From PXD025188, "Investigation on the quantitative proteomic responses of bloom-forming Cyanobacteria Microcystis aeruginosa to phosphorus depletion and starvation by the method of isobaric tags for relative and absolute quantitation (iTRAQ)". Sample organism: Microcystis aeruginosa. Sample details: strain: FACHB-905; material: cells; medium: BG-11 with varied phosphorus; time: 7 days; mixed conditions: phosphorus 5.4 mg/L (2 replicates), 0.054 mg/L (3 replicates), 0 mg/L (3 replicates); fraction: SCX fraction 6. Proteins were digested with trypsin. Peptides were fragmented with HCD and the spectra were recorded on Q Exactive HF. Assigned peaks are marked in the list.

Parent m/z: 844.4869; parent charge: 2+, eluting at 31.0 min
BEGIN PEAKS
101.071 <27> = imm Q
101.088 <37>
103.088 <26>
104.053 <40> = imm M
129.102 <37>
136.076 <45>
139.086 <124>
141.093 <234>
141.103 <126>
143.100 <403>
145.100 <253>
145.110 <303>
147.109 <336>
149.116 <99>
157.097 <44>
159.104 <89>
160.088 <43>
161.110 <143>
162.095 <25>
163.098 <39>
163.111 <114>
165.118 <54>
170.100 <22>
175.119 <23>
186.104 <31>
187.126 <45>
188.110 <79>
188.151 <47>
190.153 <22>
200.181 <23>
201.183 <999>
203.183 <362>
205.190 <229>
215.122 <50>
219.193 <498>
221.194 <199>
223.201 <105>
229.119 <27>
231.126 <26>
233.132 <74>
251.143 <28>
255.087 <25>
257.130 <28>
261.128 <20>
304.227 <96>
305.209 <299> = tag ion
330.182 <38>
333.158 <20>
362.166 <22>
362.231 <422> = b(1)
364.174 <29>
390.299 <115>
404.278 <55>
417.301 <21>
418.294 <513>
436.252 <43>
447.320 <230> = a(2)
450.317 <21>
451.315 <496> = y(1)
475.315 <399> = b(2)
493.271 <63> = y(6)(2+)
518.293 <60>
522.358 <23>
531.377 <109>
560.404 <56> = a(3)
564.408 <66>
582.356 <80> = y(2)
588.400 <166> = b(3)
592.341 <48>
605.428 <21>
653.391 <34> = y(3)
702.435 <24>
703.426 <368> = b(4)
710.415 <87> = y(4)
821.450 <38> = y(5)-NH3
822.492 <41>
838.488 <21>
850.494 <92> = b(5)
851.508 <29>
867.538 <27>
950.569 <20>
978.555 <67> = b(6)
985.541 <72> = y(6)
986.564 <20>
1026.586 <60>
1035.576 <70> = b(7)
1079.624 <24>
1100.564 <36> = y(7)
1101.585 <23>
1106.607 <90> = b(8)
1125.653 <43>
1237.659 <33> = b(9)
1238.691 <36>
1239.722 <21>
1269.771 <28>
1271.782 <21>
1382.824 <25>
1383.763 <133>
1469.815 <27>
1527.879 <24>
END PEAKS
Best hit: [+304.2054]-GLIDFQGAMK[+304.2054]
Est. probability: 99%
Formula: C62[13C]14H126N18[15N]2O20S
Backbone bonds with an ion: 9 of 9
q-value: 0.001
Protein: 9,9'-di-cis-zeta-carotene desaturase (crtQ, B0JY94)
Order not fixed by the main ion series: none